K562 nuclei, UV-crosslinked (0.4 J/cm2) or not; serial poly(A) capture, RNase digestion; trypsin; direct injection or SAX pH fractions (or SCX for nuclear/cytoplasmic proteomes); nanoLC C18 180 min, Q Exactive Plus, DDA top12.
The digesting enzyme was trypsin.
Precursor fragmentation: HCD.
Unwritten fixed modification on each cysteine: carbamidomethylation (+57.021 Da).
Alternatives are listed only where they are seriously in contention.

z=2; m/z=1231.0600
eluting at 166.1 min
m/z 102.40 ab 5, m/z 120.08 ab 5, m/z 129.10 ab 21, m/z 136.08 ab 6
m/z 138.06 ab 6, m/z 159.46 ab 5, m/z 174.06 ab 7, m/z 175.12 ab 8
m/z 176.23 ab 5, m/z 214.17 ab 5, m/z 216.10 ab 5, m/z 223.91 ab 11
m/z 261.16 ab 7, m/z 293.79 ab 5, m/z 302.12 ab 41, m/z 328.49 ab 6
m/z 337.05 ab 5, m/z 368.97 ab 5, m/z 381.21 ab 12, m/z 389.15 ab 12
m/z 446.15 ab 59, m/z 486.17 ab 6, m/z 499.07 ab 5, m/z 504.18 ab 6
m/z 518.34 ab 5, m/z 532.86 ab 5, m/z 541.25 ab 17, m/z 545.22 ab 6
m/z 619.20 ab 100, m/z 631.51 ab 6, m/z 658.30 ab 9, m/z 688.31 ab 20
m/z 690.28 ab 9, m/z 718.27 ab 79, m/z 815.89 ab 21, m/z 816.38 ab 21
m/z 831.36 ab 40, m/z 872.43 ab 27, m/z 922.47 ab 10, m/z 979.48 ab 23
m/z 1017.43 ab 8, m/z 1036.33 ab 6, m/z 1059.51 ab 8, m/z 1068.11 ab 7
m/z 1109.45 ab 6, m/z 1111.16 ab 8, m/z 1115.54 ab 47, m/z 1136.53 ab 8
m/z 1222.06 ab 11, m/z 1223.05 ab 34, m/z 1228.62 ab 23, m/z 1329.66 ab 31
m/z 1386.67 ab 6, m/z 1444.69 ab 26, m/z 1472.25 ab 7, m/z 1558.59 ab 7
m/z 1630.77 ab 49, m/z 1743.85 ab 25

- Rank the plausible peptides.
  [+42.0106]-MQSDDVIWDTLGNKQFCSFK (prob. 99%)

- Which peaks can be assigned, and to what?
  120.08 = imm. F; 129.10 = y1-H2O+; 174.06 = b1+; 216.10 = internal QS; 302.12 = b2+; 381.21 = y3+; 389.15 = b3+; 446.15 = internal QSDD; 486.17 = b4-H2O+; 504.18 = b4+; 541.25 = y4+; 619.20 = b5+; 688.31 = y5+; 690.28 = a6+; 718.27 = b6+; 815.89 = y13++; 816.38 = y6+; 831.36 = b7+; 872.43 = y14++; 979.48 = y16++; 1017.43 = b8+; 1115.54 = y9+; 1222.06 = p-H2O++; 1228.62 = y10+; 1329.66 = y11+; 1444.69 = y12+; 1630.77 = y13+; 1743.85 = y14+

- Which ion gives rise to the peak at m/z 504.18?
  m/z 504.18 is due to b4+, that is, the first 4 residues (MQSD), charge 1+.

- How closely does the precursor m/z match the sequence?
  That is an error of -1.4 ppm, since the calculated m/z is 1231.0618.

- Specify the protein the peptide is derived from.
  Protein MAK16 homolog (MAK16, Q9BXY0), residues 1 to 20.

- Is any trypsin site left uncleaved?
  Yes, 1; the enzyme did not cut after K14.